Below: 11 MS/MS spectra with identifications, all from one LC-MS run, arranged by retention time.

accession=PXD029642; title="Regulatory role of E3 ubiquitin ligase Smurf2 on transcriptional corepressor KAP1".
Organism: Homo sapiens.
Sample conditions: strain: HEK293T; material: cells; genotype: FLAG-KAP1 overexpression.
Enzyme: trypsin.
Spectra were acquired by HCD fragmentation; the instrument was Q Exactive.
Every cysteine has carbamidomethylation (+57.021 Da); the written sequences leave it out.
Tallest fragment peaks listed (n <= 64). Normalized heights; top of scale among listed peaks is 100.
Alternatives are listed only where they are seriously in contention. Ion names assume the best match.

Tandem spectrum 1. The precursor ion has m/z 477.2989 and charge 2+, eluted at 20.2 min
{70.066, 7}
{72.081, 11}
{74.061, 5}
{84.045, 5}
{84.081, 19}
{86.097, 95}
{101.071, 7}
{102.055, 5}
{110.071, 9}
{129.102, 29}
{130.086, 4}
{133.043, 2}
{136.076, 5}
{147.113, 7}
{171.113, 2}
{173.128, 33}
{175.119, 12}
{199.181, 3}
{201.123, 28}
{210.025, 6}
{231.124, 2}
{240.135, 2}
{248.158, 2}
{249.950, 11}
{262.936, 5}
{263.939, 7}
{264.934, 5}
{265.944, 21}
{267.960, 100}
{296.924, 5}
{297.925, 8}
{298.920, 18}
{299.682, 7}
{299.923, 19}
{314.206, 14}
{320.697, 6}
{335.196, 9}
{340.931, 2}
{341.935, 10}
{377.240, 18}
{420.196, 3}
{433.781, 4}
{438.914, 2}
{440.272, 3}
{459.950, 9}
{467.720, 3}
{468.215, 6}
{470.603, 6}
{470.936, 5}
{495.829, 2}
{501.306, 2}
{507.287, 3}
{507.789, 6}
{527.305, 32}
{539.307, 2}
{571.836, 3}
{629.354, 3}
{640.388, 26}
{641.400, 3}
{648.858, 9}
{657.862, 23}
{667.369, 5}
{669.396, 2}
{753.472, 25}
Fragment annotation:
y1 +R	175.119
y3 +HK	440.272
y4 +S	527.305
y5 +I	640.388
y5^2+	320.697
y6 +L	753.472
y6^2+	377.240
y7^2+ +L	433.781
b2 +SL	201.123
b3 +L	314.206
a2	173.128
K-NH3 immonium	84.081
L/I immonium	86.097
H immonium	110.071
Top hit: SLLISHKR
Estimated confidence: 0.98

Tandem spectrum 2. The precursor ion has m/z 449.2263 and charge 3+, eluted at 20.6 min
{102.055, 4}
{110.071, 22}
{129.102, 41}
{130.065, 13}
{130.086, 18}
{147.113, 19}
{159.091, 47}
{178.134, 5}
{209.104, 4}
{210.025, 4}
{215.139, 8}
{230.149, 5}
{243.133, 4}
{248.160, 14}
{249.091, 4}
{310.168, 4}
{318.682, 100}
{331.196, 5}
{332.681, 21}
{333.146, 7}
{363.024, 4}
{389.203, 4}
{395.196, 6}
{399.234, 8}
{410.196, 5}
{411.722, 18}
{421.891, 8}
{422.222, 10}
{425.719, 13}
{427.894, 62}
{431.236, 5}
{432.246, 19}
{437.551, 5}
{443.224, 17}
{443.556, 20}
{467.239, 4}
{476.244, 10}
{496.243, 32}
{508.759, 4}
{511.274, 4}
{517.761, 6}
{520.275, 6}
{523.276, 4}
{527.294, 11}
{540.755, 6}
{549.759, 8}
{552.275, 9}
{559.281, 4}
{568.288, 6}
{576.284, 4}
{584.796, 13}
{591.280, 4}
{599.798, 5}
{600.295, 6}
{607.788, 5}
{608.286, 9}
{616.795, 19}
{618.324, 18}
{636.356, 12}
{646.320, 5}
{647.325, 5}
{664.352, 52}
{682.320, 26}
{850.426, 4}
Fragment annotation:
y1 +K	147.113
y2 +T	248.160
y3 +M[Oxidation]	395.196
y4 +T	496.243
y5 +W	682.320
y6^2+ +H	410.196
y8^2+ +RQ	552.275
y9^2+ +E	616.795
b2 +LE	243.133
b3 +R	399.234
b4 +Q	527.294
b5 +H	664.352
b5^2+	332.681
b6 +W	850.426
b6^2+	425.719
b7^2+ +T	476.244
b8^2+ +M[Oxidation]	549.759
y1-H2O	129.102
y1-NH3	130.086
y2-H2O	230.149
y3-CH4SO	331.196
y4-CH4SO	432.246
y5-CH4SO	618.324
y8-CH4SO^2+	520.275
y9-CH4SO^2+	584.796
y9-H2O^2+	607.788
y9-NH3^2+	608.286
b5-NH3	647.325
b7-H2O^2+	467.239
b8-H2O^2+	540.755
b9-H2O^2+	591.280
a2	215.139
a5	636.356
prec-CH4SO^3+	427.894
prec-H2O^3+	443.224
prec-NH3^3+	443.556
int(TM[Oxidation])	249.091
E immonium	102.055
H immonium	110.071
W immonium	159.091
Top hit: LERQHWTM[Oxidation]TK
Estimated confidence: 0.99

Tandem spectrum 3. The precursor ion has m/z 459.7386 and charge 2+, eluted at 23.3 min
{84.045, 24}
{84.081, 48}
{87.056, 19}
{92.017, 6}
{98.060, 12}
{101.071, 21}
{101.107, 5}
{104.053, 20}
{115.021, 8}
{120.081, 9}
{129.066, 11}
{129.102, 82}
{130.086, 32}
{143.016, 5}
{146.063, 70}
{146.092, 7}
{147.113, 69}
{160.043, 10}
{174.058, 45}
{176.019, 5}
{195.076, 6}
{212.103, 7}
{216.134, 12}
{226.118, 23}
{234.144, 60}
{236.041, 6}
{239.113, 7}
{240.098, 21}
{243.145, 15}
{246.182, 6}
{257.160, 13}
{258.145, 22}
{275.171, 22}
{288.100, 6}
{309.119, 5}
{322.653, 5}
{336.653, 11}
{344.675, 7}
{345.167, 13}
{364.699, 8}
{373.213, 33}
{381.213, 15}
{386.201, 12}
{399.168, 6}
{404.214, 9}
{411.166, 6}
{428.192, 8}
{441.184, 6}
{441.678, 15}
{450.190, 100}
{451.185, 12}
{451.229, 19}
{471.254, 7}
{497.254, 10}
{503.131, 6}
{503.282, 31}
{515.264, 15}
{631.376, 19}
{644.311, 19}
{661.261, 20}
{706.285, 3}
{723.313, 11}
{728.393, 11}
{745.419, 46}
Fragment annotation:
y1 +K	147.113
y2 +Q	275.171
y3 +E	404.214
y4 +V	503.282
y5 +K	631.376
y6 +N	745.419
y6^2+	373.213
b1 +[Acetyl]-M	174.058
b2 +N	288.100
b4 +KV	515.264
b5 +E	644.311
b5^2+	322.653
y1-H2O	129.102
y1-NH3	130.086
y2-H2O	257.160
y2-NH3	258.145
y3-H2O	386.201
y6-NH3	728.393
y6-NH3^2+	364.699
b3-NH3	399.168
b4-H2O	497.254
a1	146.063
prec-NH3^2+	451.229
int(NK)	243.145
int(NKVE)	471.254
E-H2O immonium	84.045
K-NH3 immonium	84.081
N immonium	87.056
Q immonium	101.071
K immonium	101.107
M immonium	104.053
Top hit: [Acetyl]-MNKVEQK
Estimated confidence: 0.99

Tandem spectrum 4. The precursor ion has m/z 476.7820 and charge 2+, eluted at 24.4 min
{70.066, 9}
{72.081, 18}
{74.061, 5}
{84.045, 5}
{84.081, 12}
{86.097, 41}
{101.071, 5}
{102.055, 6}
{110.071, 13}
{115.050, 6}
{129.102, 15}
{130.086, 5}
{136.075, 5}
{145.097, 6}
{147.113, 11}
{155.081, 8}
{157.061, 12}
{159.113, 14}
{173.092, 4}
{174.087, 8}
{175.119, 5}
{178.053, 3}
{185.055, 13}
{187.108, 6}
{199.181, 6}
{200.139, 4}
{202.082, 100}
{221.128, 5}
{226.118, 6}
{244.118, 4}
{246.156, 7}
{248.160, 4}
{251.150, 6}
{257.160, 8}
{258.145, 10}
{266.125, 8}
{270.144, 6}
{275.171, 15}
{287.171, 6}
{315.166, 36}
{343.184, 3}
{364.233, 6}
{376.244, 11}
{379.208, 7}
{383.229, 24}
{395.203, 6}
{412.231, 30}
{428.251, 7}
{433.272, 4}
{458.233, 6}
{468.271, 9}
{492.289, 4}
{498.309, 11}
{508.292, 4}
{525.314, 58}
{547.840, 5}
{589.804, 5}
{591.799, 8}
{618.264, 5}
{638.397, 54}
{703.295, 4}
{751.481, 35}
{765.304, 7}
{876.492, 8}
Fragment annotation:
y1 +K	147.113
y2 +Q	275.171
y3 +H	412.231
y4 +I	525.314
y5 +I	638.397
y6 +L	751.481
y6^2+	376.244
b2 +SN	202.082
b3 +L	315.166
b4 +I	428.251
y1-H2O	129.102
y1-NH3	130.086
y2-H2O	257.160
y2-NH3	258.145
y3-NH3	395.203
y4-NH3	508.292
b2-NH3	185.055
a2	174.087
a3	287.171
prec-NH3^2+	468.271
int(IH)	251.150
int(HQ)	266.125
int(IIH)	364.233
int(IHQ)	379.208
int(IIHQ)	492.289
Q-NH3 immonium	84.045
K-NH3 immonium	84.081
L/I immonium	86.097
Q immonium	101.071
H immonium	110.071
Top hit: SNLIIHQK
Estimated confidence: 0.99

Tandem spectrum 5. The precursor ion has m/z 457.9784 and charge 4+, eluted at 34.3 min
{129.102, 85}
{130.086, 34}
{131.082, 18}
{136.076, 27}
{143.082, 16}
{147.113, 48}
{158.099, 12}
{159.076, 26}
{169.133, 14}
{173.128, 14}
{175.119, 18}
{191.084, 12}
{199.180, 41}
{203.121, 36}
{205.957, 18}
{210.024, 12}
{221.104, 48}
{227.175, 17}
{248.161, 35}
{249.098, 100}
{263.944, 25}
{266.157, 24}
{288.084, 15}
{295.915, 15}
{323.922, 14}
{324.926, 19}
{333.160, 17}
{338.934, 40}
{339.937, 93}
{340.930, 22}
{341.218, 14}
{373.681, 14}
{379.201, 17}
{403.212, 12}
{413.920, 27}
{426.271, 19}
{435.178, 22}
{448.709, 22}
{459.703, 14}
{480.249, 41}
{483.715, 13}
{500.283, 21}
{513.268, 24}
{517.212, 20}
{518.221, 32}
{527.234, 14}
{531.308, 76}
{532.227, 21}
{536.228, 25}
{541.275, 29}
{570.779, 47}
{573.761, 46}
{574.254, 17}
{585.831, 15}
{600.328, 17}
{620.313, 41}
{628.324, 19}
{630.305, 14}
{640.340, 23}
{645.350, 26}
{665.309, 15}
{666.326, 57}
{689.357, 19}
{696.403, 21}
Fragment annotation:
y1 +K	147.113
y4 +PMR	531.308
y4^2+	266.157
y5 +N	645.350
b5	665.309
b5^2+	333.160
b9^2+	536.228
y1-H2O	129.102
y1-NH3	130.086
y5-NH3	628.324
b8-H2O^2+	483.715
b9-H2O^2+	527.234
Y immonium	136.076
Top hit: IHHYNMSTSLNPMRK
Estimated confidence: 0.90

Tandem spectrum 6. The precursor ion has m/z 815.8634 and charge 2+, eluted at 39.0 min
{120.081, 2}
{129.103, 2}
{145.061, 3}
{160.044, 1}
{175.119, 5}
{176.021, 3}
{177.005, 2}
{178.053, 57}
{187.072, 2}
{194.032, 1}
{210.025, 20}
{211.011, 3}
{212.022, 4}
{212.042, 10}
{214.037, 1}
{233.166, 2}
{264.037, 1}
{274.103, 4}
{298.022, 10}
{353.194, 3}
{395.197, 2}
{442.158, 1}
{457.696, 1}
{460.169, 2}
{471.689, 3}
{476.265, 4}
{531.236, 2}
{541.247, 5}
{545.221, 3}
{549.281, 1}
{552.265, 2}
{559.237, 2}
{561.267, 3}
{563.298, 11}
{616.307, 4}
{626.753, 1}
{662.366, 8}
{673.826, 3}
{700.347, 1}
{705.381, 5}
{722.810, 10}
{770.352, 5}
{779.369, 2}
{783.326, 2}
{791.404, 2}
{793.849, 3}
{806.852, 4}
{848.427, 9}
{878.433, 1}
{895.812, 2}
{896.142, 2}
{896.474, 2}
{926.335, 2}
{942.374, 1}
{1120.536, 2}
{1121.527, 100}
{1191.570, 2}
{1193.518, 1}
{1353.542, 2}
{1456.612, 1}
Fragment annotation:
y1 +R	175.119
y4 +LTC	549.281
y5 +R	705.381
y8^2+ +TCD	541.247
b7	926.335
b11	1456.612
y10-NH3	1353.542
a2	233.166
prec-H2O^2+	806.852
F immonium	120.081
Top hit: LFCETCDRLTCR
Estimated confidence: 0.90

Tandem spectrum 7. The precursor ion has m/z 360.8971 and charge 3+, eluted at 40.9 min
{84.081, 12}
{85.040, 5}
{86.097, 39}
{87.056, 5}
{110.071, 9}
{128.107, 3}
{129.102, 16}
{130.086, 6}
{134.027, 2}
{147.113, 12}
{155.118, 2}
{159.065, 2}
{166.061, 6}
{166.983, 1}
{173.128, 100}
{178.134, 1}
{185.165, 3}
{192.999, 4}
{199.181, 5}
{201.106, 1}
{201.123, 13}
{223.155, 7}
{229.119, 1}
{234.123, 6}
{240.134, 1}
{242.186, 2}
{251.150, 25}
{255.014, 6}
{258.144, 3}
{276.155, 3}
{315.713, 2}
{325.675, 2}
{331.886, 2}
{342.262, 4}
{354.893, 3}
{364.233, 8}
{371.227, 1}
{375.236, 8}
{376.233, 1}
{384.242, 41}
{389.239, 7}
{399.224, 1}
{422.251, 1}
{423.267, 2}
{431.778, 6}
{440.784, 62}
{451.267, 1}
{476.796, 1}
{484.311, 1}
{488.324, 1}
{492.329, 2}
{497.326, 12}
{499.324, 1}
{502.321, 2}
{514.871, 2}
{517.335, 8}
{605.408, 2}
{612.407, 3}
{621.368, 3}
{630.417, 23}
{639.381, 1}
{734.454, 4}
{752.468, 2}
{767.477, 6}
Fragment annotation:
y1 +K	147.113
y2 +E	276.155
y3 +L	389.239
y4 +K	517.335
y5 +I	630.417
y5^2+	315.713
y6 +H	767.477
y6^2+	384.242
y7^2+ +L	440.784
y8^2+ +L	497.326
y8^3+	331.886
b2 +SL	201.123
b4 +LH	451.267
y1-H2O	129.102
y1-NH3	130.086
y2-H2O	258.144
y3-H2O	371.227
y4-H2O	499.324
y5-H2O	612.407
y6-H2O^2+	375.236
y7-H2O^2+	431.778
y8-H2O^2+	488.324
a2	173.128
prec-H2O^3+	354.893
int(LH-CO)	223.155
int(IK)	242.186
int(LH)	251.150
int(LLH)	364.233
int(IKLE)	484.311
int(LHIK)	492.329
K-NH3 immonium	84.081
L/I immonium	86.097
H immonium	110.071
Top hit: SLLHIKLEK
Estimated confidence: 0.99

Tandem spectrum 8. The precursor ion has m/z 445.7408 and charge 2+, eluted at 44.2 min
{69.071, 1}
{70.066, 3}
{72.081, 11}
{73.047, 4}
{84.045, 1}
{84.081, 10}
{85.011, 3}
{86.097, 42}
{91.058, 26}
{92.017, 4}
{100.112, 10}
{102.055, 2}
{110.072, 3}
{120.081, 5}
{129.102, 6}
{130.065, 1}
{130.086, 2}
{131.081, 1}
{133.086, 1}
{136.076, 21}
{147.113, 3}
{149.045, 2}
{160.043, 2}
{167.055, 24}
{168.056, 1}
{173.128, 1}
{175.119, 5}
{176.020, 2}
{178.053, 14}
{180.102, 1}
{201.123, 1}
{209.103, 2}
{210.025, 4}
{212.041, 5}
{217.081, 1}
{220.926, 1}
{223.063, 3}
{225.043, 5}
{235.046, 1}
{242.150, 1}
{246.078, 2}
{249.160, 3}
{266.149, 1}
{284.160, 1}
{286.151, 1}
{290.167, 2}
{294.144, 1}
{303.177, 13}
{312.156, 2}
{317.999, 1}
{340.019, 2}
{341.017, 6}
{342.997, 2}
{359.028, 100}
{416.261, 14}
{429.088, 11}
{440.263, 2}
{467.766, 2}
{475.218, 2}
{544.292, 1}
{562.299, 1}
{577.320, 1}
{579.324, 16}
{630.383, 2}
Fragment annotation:
y1 +R	175.119
y2 +Q	303.177
y3 +I	416.261
y4 +Y	579.324
y4^2+	290.167
b3 +[Gln->pyro-Glu]-QSI	312.156
b4 +Y	475.218
y2-NH3	286.151
y4-NH3	562.299
b3-H2O	294.144
a1	84.045
a3	284.160
L/I immonium	86.097
Y immonium	136.076
Top hit: [Gln->pyro-Glu]-QSIYIQR
Estimated confidence: 0.98

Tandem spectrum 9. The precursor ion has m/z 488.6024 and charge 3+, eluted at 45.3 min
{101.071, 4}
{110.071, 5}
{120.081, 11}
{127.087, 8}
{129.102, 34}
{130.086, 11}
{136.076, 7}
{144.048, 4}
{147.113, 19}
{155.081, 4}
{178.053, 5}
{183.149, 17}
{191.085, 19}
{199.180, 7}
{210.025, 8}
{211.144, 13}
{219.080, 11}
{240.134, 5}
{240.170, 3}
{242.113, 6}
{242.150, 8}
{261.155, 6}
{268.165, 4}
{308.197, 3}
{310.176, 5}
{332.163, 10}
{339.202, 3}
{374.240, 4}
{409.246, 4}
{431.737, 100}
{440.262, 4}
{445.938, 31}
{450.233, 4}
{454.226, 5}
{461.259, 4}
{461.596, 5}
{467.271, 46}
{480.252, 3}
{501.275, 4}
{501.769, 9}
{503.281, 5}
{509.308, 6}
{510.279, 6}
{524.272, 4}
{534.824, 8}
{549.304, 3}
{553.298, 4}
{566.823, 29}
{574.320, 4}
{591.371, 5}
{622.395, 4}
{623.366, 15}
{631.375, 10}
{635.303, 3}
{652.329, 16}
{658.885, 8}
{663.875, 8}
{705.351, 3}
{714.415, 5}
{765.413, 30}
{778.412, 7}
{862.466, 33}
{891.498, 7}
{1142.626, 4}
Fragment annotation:
y1 +K	147.113
y2 +N	261.155
y3 +L	374.240
y4 +E	503.281
y5 +K	631.375
y6 +M[Oxidation]	778.412
y7 +I	891.498
y8^2+ +Q	510.279
y9^2+ +L	566.823
y10^2+ +I	623.366
y11^2+ +A	658.885
b2 +M[Oxidation]A	219.080
b3 +I	332.163
y1-H2O	129.102
y1-NH3	130.086
y6-CH4SO	714.415
y8-H2O^2+	501.275
y8-NH3^2+	501.769
y9-CH4SO^2+	534.824
b2-CH4SO	155.081
b3-CH4SO	268.165
b5-CH4SO	509.308
b6-CH4SO	622.395
a2	191.085
prec-CH4SO^3+	467.271
Q immonium	101.071
Top hit: M[Oxidation]AILQIM[Oxidation]KELNK
Estimated confidence: 0.99

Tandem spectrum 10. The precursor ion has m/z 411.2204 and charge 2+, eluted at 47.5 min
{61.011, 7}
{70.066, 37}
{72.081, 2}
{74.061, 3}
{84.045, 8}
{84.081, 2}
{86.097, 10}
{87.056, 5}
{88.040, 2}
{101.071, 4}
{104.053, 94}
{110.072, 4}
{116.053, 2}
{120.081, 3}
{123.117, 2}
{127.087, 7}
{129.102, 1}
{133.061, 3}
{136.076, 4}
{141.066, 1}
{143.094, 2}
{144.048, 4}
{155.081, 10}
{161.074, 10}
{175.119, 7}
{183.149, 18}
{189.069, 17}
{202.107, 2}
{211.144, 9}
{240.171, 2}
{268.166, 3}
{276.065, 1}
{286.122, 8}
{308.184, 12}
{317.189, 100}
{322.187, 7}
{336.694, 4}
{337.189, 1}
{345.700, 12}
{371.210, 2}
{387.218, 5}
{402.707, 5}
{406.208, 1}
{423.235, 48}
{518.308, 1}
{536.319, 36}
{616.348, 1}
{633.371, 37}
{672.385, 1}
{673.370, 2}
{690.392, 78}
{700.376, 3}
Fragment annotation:
y1 +R	175.119
y2 +F	322.187
y3 +T	423.235
y4 +L	536.319
y5 +P	633.371
y5^2+	317.189
y6 +G	690.392
y6^2+	345.700
b2 +MG	189.069
b3 +P	286.122
y3-NH3	406.208
y4-H2O	518.308
y5-NH3	616.348
y5-H2O^2+	308.184
y6-H2O	672.385
y6-NH3	673.370
y6-H2O^2+	336.694
y6-NH3^2+	337.189
a2	161.074
prec-NH3^2+	402.707
int(GP-CO)	127.087
int(GP)	155.081
int(PL-CO)	183.149
int(PL)	211.144
int(GPL)	268.166
P immonium	70.066
T immonium	74.061
L/I immonium	86.097
M immonium	104.053
F immonium	120.081
Top hit: MGPLTFR
Estimated confidence: 0.99

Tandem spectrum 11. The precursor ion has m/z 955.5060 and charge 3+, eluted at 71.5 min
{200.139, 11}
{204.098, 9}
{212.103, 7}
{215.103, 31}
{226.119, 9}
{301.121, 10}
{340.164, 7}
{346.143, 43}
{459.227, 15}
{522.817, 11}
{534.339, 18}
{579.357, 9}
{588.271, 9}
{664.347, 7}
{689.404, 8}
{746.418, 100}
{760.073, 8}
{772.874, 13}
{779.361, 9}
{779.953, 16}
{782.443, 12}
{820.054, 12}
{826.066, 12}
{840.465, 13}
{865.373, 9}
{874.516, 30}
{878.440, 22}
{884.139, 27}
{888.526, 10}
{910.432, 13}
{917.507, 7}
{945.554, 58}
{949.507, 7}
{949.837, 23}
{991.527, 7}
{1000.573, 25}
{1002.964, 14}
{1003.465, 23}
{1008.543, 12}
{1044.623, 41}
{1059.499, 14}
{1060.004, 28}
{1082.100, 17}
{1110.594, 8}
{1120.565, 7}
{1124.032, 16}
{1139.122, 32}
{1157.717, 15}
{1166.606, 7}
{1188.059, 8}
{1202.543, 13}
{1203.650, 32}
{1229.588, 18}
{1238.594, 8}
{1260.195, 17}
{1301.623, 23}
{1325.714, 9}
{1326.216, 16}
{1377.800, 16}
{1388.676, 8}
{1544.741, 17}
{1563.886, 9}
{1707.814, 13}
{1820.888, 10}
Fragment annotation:
y4	534.339
y6 +PD	746.418
y7 +K	874.516
y8 +A	945.554
y9 +V	1044.623
y9^2+	522.817
y10 +L	1157.717
y10^2+	579.357
y12 +GY	1377.800
y12^2+	689.404
y14 +SV	1563.886
y14^2+	782.443
y16^2+ +LV	888.526
y18^2+ +SH	1000.573
y19^2+ +Y	1082.100
y20^2+ +N	1139.122
y21^2+ +E	1203.650
y22^2+ +L	1260.195
y22^3+	840.465
y23^2+ +M	1325.714
y23^3+	884.139
b2 +DV	215.103
b3 +M	346.143
b4 +L	459.227
b5 +E	588.271
b7 +NY	865.373
b10 +SHL	1202.543
b11 +V	1301.623
b12 +S	1388.676
b14 +VG	1544.741
b14^2+	772.874
b15 +Y	1707.814
b16 +L	1820.888
prec-H2O^3+	949.507
prec-NH3^3+	949.837
int(AK)	200.139
y23^2+ isotope	1326.216
Top hit: DVMLENYSHLVSVGYLVAKPDVIFR
Estimated confidence: 0.99